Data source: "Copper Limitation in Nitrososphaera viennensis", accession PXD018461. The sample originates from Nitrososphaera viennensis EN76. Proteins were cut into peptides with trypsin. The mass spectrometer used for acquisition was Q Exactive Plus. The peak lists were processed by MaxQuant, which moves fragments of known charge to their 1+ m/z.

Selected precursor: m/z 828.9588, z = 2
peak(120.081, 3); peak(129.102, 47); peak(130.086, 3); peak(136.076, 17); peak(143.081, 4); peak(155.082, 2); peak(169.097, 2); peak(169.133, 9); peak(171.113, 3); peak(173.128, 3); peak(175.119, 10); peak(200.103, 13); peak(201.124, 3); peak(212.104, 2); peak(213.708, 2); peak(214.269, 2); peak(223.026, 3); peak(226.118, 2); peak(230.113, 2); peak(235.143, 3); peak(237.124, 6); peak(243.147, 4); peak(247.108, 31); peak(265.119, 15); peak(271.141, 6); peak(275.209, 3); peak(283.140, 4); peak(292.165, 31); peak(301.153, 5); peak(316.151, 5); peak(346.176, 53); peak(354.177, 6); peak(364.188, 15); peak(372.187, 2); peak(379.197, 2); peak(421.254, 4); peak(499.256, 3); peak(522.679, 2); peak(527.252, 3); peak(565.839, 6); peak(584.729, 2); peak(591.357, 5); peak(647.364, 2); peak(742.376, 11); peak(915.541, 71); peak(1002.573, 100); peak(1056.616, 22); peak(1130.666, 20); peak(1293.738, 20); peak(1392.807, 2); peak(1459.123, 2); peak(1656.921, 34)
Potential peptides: {"YTVYKSPNIGIFVR": "99%"}
Precursor mass error: -0.3 ppm
Intensity explained: 76%
Cleavages seen: 8 of 13
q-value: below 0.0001
Protein's organism: Nitrososphaera viennensis
Stretches of unproven order: Y1-T2, P7-I9, G10-I11, F12-V13
Labelled peaks: y9 at 1002.573, y8 at 915.541, b3-H2O at 346.176, precursor at 1656.921, b2-H2O at 247.108, int. YK at 292.165, y10 at 1130.666, y11 at 1293.738, imm Y at 136.076, b2 at 265.119, b3 at 364.188, b6 at 742.376, y1 at 175.119, y10 2+ at 565.839, a2 at 237.124, y5 at 591.357, y3 at 421.254, b4 at 527.252, a4 at 499.256, int. IG at 171.113, int. TV-CO at 173.128, int. TV at 201.124, imm F at 120.081, y11 2+ at 647.364, y12 at 1392.807, int. YKS at 379.197, int. PN at 212.104